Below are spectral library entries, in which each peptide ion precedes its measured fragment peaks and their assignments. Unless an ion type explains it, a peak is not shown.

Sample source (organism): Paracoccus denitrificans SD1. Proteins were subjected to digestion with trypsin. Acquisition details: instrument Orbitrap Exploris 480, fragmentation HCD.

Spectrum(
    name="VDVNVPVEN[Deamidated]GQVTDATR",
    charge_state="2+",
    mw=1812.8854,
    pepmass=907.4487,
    MZ=np.array([169.13, 175.12, 186.12, 187.11, 197.13, 214.12, 215.10, 296.16, 313.19, 314.17, 326.17, 329.15, 347.20, 400.22, 410.20, 411.19, 428.21, 462.23, 499.29, 510.25, 527.28, 563.28, 635.31, 644.31, 662.34, 693.85, 790.40, 847.43, 944.44, 962.45, 1073.48, 1091.50, 1190.57, 1269.61, 1270.59, 1287.62, 1386.69, 1500.72]),
    h=np.array([22, 17, 60, 15, 20, 133, 58, 10, 52, 70, 18, 95, 57, 41, 11, 30, 358, 11, 76, 38, 160, 29, 13, 130, 17, 27, 10, 180, 13, 109, 10, 81, 35, 32, 27, 1000, 26, 15]),
    ion=["internal-VP-CO", "y1", "internal-VN-CO", "a2", "internal-VP", "internal-VN", "b2", "b3-H2O", "internal-VNV", "b3", "internal-PVE", "internal-DVN", "y3", "a4", "b4-H2O", "b4-NH3", "b4", "y4", "a5", "b5-NH3", "b5", "y5", "y12-H2O 2+", "y12 2+", "y6", "y13 2+", "y7", "y8", "y9-H2O", "y9", "y10-H2O", "y10", "y11", "y12-H2O", "y12-NH3", "y12", "y13", "y14"]
)
Reliability: confident

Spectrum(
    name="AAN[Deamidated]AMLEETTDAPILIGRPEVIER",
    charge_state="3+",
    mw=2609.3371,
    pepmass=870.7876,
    MZ=np.array([258.11, 301.15, 318.11, 329.15, 389.15, 397.21, 431.19, 432.19, 460.19, 478.27, 573.27, 696.42, 702.31, 731.94, 742.40, 789.45, 839.98, 890.50, 938.49, 946.02, 955.02, 1010.54, 1015.45, 1019.55, 1067.07, 1076.09, 1141.61, 1234.64]),
    h=np.array([359, 80, 81, 307, 86, 43, 41, 50, 247, 47, 100, 123, 52, 682, 38, 196, 290, 570, 48, 102, 642, 164, 73, 1000, 49, 796, 270, 57]),
    ion=["b3", "a4", "internal-N[Deamidated]AM", "b4", "internal-AN[Deamidated]AM", "internal-DAPI", "internal-N[Deamidated]AML", "a5", "b5", "y8 2+", "b6", "y12 2+", "b7", "y13 2+", "y6", "y14 2+", "y15 2+", "y16 2+", "y8-NH3", "y17-H2O 2+", "y17 2+", "y18-H2O 2+", "b10-H2O", "y18 2+", "y19-H2O 2+", "y19 2+", "y20 2+", "y22 2+"]
)
Reliability: confident